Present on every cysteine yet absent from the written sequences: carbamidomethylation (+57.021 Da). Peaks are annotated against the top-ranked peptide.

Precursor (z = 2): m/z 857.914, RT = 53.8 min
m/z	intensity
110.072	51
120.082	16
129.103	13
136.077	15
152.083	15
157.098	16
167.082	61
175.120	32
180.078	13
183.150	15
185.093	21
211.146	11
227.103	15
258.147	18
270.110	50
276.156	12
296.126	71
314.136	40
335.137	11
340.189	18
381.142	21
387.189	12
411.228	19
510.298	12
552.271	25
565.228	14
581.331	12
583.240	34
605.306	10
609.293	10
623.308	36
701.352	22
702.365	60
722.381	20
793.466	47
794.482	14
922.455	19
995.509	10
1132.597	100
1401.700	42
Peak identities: [(120.082, "immonium F"), (129.103, "y1-H2O"), (157.098, "a2"), (167.082, "b2-H2O"), (183.150, "internal PL-CO"), (185.093, "b2"), (211.146, "internal PL"), (227.103, "internal EP"), (258.147, "y2-H2O"), (270.110, "internal PGD"), (276.156, "y2"), (296.126, "b3-H2O"), (314.136, "b3"), (340.189, "internal PLE"), (387.189, "y3-H2O"), (411.228, "internal PLEA"), (510.298, "internal PLEAV"), (552.271, "y4"), (565.228, "b6-H2O"), (581.331, "internal PLEAVA"), (583.240, "b6"), (609.293, "internal PGDPLE"), (623.308, "y5"), (701.352, "y13^2+"), (722.381, "y6"), (922.455, "y8"), (1132.597, "y10"), (1401.700, "y13")]
Proposed peptide: PSEPGDPLEAVAFEEK
Conf.: 0.99
Intensity explained: 72%
Bonds covered: 8 of 15
Protein's organism: Homo sapiens
Precursor neutral mass: 1713.813 Da
Stretches of unproven order: P1-S2, P4-D6, P7-L8, E9-A10, F13-E14, E15-K16

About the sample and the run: The specimen is from Homo sapiens. The technique used to fragment the peptides was HCD.